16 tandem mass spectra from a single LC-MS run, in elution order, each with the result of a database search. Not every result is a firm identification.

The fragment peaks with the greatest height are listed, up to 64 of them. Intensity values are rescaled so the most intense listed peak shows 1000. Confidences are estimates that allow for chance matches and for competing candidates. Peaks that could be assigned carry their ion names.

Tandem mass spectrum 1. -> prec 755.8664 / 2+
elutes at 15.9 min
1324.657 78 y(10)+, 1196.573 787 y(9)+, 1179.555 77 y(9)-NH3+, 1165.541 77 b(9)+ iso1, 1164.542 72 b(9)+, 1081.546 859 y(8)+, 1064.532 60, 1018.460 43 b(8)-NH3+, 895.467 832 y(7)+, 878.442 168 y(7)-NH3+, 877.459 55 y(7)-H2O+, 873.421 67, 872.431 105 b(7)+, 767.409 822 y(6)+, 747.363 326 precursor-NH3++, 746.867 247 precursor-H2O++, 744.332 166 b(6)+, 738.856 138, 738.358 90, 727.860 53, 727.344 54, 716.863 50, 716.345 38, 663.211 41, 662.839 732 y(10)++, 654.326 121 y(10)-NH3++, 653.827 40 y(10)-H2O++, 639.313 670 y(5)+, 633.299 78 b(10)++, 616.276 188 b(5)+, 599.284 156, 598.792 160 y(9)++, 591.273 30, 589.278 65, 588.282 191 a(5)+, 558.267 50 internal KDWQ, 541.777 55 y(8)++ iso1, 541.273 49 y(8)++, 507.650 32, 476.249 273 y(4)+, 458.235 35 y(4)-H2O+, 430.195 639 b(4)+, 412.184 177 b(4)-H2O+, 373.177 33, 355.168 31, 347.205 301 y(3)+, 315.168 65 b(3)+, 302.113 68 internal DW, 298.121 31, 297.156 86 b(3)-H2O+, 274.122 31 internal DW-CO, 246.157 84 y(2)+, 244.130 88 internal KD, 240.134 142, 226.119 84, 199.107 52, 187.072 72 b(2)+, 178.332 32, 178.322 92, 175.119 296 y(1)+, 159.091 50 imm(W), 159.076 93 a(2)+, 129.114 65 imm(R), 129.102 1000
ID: GEKDWQKYETAR
Confidence: firm, 99%
Cleavages seen: 10 of 11; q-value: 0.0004; Precursor neutral mass: 1509.718 Da; Order taken from the database: G1-E2

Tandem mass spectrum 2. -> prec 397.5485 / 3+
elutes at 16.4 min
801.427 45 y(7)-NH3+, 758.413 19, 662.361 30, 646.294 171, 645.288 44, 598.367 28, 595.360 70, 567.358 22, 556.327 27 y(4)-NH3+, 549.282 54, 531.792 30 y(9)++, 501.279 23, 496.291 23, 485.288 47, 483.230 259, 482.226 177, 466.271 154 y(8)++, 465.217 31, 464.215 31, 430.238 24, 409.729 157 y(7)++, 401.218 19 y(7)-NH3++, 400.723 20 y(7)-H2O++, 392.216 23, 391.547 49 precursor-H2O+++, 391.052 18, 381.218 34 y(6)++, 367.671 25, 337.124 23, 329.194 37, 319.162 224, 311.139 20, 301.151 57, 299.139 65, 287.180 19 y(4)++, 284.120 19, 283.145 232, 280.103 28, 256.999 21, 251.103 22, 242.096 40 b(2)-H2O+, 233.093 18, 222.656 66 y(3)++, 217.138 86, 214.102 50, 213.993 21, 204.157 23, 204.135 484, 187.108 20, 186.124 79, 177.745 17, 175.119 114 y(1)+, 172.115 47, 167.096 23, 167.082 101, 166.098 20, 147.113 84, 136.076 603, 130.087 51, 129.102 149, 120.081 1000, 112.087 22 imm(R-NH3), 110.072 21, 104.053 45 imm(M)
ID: QMLGSTELRR
Confidence: good, 90%
Cleavages seen: 7 of 9; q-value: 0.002; Precursor neutral mass: 1189.624 Da; Order taken from the database: S5-T6, L8-R9

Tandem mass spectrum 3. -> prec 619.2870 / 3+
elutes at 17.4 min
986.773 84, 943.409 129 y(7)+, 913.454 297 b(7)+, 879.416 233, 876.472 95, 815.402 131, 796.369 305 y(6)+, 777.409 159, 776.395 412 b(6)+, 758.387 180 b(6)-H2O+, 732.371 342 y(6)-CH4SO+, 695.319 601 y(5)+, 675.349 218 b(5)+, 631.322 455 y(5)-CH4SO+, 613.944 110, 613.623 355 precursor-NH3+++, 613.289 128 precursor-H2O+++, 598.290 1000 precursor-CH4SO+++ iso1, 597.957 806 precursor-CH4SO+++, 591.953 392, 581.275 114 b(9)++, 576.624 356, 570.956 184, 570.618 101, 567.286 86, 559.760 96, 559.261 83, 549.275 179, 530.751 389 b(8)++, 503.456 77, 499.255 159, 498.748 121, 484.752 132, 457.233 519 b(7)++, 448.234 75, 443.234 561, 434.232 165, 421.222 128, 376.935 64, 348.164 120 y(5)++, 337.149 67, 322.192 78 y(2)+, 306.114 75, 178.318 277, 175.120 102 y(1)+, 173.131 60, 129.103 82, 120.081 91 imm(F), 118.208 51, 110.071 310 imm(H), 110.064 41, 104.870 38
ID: FERLETHM(+15.99)TPEM(+15.99)FR
Confidence: firm, 99%
Cleavages seen: 7 of 13; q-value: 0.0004; Precursor neutral mass: 1854.839 Da; Order taken from the database: F1-E5, P10-M12

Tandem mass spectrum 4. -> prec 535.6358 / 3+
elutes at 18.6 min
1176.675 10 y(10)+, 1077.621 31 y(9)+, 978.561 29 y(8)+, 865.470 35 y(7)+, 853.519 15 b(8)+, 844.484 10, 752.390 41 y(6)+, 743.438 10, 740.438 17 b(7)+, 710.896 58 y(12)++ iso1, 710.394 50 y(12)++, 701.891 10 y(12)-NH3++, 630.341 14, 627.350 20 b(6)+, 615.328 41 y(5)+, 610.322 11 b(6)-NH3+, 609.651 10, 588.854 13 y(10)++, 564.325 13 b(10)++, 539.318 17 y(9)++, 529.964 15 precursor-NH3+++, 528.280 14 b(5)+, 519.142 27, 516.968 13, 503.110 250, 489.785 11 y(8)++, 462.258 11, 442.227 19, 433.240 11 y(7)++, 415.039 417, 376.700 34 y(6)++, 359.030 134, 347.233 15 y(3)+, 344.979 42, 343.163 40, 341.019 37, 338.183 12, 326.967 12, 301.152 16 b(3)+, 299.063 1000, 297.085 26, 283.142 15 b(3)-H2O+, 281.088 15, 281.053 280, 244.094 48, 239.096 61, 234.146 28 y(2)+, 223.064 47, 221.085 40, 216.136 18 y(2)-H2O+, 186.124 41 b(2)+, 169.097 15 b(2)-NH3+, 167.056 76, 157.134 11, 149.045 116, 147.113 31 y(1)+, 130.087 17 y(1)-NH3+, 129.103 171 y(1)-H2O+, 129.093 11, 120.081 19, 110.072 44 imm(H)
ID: GKDQVVILHHMLSK
Confidence: firm, 99%
Cleavages seen: 12 of 13; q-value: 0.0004; Precursor neutral mass: 1603.886 Da; Order taken from the database: G1-K2

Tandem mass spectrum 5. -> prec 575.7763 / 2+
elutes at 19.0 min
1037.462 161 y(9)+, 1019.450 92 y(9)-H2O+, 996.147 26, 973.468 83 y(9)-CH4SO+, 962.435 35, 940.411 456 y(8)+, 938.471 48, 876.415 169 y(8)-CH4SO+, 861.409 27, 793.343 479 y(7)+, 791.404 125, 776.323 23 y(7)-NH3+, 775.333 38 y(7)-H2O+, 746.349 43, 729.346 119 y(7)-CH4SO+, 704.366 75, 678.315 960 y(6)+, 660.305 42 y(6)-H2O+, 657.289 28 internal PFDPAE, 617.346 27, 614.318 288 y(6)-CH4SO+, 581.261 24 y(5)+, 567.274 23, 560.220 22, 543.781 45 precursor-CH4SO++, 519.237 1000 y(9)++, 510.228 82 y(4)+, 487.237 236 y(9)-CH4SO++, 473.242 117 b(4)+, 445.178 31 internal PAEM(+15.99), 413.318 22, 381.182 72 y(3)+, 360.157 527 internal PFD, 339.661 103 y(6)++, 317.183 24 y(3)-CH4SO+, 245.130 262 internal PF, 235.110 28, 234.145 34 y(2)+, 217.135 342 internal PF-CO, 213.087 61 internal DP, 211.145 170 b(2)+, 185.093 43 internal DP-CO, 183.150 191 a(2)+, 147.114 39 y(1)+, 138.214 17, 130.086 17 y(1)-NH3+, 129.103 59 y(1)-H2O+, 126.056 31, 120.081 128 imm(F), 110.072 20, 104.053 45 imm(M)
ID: IPFDPAEM(+15.99)SK
Confidence: firm, 99%
Cleavages seen: 9 of 9; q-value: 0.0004; Precursor neutral mass: 1149.538 Da; Order taken from the database: none

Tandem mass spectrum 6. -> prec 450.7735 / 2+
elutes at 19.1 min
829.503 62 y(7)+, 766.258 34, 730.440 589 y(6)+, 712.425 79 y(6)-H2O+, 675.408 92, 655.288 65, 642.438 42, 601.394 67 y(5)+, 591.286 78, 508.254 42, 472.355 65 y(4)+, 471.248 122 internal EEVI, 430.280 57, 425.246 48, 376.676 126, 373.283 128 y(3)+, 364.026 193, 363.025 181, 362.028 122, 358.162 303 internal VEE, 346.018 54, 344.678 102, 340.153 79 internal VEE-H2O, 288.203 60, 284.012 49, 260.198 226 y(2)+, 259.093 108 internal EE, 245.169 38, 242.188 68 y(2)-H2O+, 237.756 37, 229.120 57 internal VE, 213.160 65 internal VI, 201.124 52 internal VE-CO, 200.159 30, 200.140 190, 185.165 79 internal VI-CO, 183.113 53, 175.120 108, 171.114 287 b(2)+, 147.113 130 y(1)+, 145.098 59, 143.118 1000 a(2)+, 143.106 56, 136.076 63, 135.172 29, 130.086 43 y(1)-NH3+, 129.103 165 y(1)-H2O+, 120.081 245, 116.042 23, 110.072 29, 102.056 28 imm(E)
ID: AVEEVILK
Confidence: firm, 99%
Cleavages seen: 7 of 7; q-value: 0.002; Precursor neutral mass: 899.532 Da; Order taken from the database: none

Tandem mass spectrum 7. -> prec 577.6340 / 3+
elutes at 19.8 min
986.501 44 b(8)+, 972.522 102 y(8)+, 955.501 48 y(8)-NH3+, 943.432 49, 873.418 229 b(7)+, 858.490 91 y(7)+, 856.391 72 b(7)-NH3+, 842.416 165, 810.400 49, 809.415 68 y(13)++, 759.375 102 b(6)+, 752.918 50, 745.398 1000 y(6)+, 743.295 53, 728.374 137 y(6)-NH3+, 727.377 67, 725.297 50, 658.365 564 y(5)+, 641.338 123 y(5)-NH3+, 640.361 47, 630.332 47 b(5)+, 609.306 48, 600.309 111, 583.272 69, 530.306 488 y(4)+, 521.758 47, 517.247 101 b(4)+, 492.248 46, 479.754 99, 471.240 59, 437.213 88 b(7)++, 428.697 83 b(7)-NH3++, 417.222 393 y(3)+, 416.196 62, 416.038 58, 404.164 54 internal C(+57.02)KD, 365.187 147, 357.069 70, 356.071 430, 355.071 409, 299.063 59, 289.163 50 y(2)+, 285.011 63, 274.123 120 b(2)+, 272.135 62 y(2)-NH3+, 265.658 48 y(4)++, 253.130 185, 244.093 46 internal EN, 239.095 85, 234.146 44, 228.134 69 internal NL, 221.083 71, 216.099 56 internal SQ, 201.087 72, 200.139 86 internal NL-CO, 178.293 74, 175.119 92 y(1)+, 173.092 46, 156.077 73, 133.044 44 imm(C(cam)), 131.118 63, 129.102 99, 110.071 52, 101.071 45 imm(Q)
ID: IC(+57.02)KDLENLSQIQNR
Confidence: firm, 99%
Cleavages seen: 12 of 13; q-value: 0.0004; Precursor neutral mass: 1729.880 Da; Order taken from the database: K3-D4

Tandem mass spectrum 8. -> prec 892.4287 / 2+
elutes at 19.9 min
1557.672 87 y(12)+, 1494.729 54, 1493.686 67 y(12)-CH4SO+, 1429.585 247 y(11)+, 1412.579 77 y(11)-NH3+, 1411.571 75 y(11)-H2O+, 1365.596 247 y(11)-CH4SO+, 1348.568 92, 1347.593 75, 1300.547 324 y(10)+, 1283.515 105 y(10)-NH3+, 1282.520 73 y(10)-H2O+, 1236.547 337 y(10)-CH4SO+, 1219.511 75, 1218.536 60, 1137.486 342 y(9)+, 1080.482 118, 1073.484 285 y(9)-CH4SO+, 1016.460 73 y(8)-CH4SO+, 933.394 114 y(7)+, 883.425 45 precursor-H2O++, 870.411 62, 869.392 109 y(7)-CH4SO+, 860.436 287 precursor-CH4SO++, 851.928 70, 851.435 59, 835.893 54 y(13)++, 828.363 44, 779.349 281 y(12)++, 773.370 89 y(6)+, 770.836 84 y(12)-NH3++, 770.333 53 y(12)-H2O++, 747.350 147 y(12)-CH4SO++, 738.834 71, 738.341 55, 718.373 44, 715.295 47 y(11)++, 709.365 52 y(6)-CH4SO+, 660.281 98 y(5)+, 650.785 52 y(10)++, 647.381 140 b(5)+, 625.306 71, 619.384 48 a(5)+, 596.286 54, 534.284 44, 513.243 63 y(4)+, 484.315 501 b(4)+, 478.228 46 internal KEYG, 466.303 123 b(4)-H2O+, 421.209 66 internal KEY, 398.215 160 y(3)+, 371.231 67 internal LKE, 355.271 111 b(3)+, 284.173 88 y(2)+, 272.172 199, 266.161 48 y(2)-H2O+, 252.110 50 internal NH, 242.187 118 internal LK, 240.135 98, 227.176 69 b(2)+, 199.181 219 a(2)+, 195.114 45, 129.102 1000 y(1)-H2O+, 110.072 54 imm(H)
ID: LLKEYGFC(+57.02)IM(+15.99)DNHK
Confidence: firm, 99%
Cleavages seen: 11 of 13; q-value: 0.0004; Precursor neutral mass: 1782.843 Da; Order taken from the database: G6-F7, H13-K14

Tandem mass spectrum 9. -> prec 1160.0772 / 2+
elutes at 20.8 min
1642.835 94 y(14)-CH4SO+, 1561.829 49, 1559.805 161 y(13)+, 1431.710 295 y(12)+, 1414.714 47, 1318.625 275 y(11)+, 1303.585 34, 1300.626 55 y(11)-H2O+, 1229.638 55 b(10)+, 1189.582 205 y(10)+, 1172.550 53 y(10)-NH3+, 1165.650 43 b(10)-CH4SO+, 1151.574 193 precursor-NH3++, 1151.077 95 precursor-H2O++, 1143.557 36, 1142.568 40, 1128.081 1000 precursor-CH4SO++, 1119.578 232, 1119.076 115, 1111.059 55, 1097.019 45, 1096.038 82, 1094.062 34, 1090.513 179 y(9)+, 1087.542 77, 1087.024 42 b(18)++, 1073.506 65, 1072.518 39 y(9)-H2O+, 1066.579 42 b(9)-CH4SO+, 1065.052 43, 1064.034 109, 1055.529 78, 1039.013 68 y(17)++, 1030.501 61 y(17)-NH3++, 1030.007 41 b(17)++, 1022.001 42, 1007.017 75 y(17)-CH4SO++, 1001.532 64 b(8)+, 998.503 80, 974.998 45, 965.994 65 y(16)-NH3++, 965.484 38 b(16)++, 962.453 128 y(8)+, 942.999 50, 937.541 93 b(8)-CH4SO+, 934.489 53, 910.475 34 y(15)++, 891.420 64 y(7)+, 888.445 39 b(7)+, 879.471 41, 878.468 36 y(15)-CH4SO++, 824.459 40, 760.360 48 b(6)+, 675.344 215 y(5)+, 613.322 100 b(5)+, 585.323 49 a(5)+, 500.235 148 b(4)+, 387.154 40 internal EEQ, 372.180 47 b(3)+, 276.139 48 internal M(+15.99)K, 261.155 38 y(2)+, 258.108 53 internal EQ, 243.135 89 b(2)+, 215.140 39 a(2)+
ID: LEEQLM(+15.99)KLEVQATDREENK
Confidence: firm, 99%
Cleavages seen: 15 of 18; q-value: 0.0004; Precursor neutral mass: 2318.140 Da; Order taken from the database: L1-E2, T13-D14, R15-E16

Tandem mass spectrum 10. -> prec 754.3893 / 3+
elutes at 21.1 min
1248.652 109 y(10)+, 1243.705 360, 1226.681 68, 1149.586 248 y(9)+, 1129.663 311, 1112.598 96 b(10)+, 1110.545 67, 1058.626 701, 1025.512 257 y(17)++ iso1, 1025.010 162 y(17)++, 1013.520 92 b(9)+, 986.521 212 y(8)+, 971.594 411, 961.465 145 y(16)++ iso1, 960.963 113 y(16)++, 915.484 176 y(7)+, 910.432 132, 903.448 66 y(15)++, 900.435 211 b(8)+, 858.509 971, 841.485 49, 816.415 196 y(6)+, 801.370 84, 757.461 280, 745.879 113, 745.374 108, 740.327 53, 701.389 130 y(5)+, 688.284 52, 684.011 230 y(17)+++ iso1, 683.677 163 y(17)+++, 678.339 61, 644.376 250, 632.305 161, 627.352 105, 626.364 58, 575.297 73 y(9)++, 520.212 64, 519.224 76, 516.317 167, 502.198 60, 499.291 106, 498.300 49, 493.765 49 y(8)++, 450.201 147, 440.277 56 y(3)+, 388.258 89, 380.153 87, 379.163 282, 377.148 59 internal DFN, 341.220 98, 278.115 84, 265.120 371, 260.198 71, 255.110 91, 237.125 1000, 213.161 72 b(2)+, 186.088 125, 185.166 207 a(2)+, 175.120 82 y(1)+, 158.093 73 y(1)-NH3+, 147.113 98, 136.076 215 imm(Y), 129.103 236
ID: IVKDGEEEIVYAVDFNHKR
Confidence: firm, 99%
Cleavages seen: 12 of 18; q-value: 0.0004; Precursor neutral mass: 2260.146 Da; Order taken from the database: I1-V2, G5-E8, F15-N16, H17-K18
Probably mixed in: TYNASITLQQQLK, charge 2, m/z 754.41; its peaks: y(1)+ 147.113, y(2)+ 260.198, b(2)+ 265.120, b(3)+ 379.163, y(3)+ 388.258, b(4)+ 450.201, y(4)+ 516.317, y(5)+ 644.376, y(6)+ 757.461, y(7)+ 858.509, y(8)+ 971.594, y(9)+ 1058.626, y(10)+ 1129.663, y(11)+ 1243.705

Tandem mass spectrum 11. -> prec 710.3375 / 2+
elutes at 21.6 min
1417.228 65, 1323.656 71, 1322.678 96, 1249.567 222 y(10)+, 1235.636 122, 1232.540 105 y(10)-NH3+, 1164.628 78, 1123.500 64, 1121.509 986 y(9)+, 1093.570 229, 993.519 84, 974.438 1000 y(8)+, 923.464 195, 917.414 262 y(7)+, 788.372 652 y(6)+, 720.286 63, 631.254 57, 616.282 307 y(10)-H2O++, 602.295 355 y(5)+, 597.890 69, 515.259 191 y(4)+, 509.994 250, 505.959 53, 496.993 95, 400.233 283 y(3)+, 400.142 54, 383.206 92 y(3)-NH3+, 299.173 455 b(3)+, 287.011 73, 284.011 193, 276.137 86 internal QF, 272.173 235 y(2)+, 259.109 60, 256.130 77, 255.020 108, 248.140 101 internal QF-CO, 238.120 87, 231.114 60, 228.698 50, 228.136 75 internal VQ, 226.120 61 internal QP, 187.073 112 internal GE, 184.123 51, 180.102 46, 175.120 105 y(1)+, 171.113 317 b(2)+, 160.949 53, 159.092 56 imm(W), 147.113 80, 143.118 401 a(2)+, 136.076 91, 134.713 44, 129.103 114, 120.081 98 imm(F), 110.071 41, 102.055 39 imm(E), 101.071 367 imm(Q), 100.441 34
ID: AVQFGEWSDQPR
Confidence: firm, 99%
Cleavages seen: 10 of 11; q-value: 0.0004; Precursor neutral mass: 1418.660 Da; Order taken from the database: A1-V2

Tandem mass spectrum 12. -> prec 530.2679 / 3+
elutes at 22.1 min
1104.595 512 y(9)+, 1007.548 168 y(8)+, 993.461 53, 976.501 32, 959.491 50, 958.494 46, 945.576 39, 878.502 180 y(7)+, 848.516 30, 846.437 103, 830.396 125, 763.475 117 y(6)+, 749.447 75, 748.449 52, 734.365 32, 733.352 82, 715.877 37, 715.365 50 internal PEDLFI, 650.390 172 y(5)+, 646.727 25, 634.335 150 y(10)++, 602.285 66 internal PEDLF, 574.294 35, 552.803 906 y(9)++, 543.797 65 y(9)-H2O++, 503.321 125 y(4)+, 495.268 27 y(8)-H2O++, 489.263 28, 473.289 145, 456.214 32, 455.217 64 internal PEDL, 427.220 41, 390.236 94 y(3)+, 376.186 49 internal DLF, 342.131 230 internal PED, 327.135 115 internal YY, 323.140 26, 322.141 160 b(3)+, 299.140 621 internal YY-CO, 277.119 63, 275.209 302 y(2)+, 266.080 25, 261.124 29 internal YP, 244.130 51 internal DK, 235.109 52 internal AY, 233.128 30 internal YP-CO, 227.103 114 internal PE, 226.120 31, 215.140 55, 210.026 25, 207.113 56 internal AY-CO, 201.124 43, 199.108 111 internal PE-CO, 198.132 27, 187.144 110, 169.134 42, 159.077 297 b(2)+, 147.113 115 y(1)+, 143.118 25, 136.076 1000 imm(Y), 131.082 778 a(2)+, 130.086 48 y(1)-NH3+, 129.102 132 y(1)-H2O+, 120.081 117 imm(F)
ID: SAYYPEDLFIDKK
Confidence: firm, 99%
Cleavages seen: 11 of 12; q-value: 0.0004; Precursor neutral mass: 1587.782 Da; Order taken from the database: S1-A2

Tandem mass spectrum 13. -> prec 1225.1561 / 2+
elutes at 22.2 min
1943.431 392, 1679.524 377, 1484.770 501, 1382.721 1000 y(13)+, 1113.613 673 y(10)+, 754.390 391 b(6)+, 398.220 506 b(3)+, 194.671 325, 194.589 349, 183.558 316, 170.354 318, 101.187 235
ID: LHFQEVVLTPGDNPQFLGKPGR
Confidence: tentative, 60%
Precursor neutral mass: 2448.298 Da

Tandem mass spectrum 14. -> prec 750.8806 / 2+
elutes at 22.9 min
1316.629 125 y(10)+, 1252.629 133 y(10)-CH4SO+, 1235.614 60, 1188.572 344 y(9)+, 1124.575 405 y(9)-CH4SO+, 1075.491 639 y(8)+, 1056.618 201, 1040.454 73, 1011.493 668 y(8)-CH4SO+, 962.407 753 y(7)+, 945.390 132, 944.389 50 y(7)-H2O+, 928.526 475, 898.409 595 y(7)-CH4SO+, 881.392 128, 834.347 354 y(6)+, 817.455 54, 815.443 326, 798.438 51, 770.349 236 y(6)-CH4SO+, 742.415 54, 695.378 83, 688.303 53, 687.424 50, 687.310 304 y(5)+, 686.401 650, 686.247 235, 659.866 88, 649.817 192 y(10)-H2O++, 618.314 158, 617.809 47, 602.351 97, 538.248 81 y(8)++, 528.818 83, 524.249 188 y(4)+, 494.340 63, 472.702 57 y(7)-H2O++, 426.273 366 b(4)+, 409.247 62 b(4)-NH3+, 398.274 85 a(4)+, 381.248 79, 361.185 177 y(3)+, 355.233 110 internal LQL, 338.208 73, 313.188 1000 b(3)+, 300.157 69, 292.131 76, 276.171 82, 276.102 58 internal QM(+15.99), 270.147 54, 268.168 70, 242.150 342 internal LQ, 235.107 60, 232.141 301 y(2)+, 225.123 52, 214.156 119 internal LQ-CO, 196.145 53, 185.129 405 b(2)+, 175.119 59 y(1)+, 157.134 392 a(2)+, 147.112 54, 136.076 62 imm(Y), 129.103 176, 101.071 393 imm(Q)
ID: ALQLLQM(+15.99)YYEGR
Confidence: firm, 99%
Cleavages seen: 10 of 11; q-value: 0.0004; Precursor neutral mass: 1499.747 Da; Order taken from the database: A1-L2
Probably mixed in: IANFKIEPPGLFR, charge 2, m/z 751.43; its peaks: y(6)+ 686.401, b(6)+ 687.424, y(7)+ 815.443, y(8)+ 928.526, y(9)+ 1056.618

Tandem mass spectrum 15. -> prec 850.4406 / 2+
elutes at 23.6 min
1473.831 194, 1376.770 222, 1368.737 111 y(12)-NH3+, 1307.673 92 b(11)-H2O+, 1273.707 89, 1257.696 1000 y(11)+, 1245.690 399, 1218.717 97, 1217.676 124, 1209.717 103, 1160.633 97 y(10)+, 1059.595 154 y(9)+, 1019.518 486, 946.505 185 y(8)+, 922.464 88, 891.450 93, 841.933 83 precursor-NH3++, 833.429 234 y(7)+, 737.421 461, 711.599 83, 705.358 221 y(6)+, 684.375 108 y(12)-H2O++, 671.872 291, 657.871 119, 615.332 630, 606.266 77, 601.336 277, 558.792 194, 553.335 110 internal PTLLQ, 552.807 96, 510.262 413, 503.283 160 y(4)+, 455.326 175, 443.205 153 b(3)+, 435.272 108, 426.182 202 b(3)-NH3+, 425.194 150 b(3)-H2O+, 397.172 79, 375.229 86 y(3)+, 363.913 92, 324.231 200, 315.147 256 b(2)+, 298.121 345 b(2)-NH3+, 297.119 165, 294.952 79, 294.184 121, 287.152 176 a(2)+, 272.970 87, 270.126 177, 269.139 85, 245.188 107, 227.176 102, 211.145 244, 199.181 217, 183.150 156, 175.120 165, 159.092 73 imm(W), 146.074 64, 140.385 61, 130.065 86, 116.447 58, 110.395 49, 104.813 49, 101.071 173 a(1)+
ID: QWQPTLLQAMQVEK
Confidence: good, 90%
Cleavages seen: 9 of 13; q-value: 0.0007; Precursor neutral mass: 1698.867 Da; Order taken from the database: Q1-W2, A9-M10, V12-K14

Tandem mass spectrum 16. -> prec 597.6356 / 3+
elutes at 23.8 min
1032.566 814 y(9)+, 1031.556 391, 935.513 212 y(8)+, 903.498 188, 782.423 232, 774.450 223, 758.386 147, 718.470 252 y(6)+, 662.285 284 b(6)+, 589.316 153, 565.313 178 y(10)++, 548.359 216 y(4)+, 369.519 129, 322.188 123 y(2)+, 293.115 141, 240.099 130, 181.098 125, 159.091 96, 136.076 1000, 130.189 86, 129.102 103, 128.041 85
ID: M(+15.99)LDTQGPPGC(+57.02)GLLLFR
Confidence: good, 90%
Cleavages seen: 6 of 15; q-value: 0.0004; Precursor neutral mass: 1789.885 Da; Order taken from the database: M1-G6, G9-C10, G11-L12, F15-R16

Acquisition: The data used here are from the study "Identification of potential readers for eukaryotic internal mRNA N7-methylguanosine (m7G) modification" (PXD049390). The analysed material came from Homo sapiens. Experimental condition: strain: HepG2; material: cell lysate; extract: biotinylated RNA probe streptavidin pull-down; fraction: gel band 03. The proteins underwent trypsin digestion. MS/MS acquired on Orbitrap Fusion Lumos.